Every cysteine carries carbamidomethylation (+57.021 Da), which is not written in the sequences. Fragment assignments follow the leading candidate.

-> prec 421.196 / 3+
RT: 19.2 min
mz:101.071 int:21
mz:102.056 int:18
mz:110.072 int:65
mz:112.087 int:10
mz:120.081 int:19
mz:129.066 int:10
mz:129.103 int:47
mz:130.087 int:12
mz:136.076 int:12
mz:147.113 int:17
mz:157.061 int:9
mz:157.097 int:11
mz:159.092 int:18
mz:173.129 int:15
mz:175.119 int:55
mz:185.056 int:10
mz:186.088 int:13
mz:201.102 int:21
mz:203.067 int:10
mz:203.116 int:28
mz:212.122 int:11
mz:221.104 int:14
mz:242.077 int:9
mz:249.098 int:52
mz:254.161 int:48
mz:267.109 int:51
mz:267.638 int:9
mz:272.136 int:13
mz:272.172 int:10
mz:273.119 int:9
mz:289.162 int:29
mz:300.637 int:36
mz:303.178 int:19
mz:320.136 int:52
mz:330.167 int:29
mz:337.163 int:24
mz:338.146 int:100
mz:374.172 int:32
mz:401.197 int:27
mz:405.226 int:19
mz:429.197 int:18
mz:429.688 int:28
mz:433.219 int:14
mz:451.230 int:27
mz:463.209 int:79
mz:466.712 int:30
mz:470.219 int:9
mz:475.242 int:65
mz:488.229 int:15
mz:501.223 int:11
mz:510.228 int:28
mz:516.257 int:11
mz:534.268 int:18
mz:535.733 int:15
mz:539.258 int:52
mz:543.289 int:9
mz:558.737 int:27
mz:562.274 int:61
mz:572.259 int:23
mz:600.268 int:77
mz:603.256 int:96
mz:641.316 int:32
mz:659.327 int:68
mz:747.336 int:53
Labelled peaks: 175.119 (y1), 289.162 (y2), 475.242 (y3), 562.274 (y4), 659.327 (y5), 330.167 (y5^2), 254.161 (b2), 401.197 (b3), 201.102 (b3^2), 488.229 (b4), 603.256 (b5), 272.136 (y2-NH3), 641.316 (y5-H2O), 470.219 (b4-H2O), 539.258 (b5-CH4SO), 112.087 (R-NH3 immonium), 159.092 (W immonium)
Rank 1: RPM(+15.99)SDPSWNR
Confidence: 99%
Mods: oxidation on M3
Cleavages seen: 8 of 9
From protein: GTPase-activating protein and VPS9 domain-containing protein 1 (Gapvd1, Q6PAR5)
Organism: Mus musculus
Observed mass: 1260.566 Da
Apparently also in the isolation window: EHAITNSGQFHCQR, 4+, precursor 421.95. Ions: 267.109 (b2), 303.178 (y2), 338.146 (b3), 451.230 (b4), 463.209 (y3), 600.268 (y4), 747.336 (y5)

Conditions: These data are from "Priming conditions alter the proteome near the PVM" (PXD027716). Sample organism: Mus musculus. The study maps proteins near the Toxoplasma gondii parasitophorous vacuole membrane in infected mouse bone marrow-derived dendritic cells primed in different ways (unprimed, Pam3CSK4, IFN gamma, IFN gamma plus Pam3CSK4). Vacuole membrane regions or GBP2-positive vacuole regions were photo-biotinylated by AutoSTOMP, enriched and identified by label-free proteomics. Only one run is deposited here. Recorded for this sample: strain: T. gondii ME49 expressing GFP and luciferase; material: bone marrow-derived dendritic cells; treatment: Toxoplasma gondii infection; time: 2 h post-infection. Digested with trypsin. Setup: Q Exactive HF, HCD.